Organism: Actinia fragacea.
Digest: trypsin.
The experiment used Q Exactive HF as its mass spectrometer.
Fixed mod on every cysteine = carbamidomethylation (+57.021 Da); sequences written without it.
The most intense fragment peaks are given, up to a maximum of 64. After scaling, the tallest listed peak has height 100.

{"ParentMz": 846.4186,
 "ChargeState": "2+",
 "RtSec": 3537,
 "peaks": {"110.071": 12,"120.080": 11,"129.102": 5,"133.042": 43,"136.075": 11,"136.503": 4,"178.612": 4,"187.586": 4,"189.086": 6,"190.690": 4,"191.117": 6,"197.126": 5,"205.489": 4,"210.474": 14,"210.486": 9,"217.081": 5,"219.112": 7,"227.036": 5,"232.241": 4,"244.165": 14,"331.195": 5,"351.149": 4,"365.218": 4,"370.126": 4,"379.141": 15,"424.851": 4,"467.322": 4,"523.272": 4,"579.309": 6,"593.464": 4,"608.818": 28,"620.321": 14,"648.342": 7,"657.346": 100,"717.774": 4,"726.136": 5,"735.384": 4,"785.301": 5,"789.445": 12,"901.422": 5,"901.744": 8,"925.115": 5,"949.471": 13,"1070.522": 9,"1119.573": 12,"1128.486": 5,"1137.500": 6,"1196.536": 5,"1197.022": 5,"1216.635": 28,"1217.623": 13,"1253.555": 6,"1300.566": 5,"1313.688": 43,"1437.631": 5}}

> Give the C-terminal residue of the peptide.
Lysine (K)

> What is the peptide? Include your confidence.
FACPPGICPITFSPK
Confidence: 99%
Other contenders: -

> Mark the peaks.
- immonium F, 120.080
- y1-H2O, 129.102
- immonium C(cam), 133.042
- a2, 191.117
- b2, 219.112
- y2, 244.165
- y3, 331.195
- a3, 351.149
- internal-PPGI, 365.218
- b3, 379.141
- y9-NH3++, 523.272
- y5, 579.309
- y11++, 608.818
- y12-H2O++, 648.342
- y12++, 657.346
- y7, 789.445
- y8, 949.471
- y10, 1119.573
- b11-H2O, 1196.536
- y11, 1216.635
- y12, 1313.688

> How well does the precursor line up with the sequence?
With a calculated m/z of 846.4178, the error comes to +0.9 ppm.

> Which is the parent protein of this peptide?
Alanine--glyoxylate aminotransferase (LOC116300507, A0A6P8I9I0, Actinia tenebrosa), residues 215 to 229.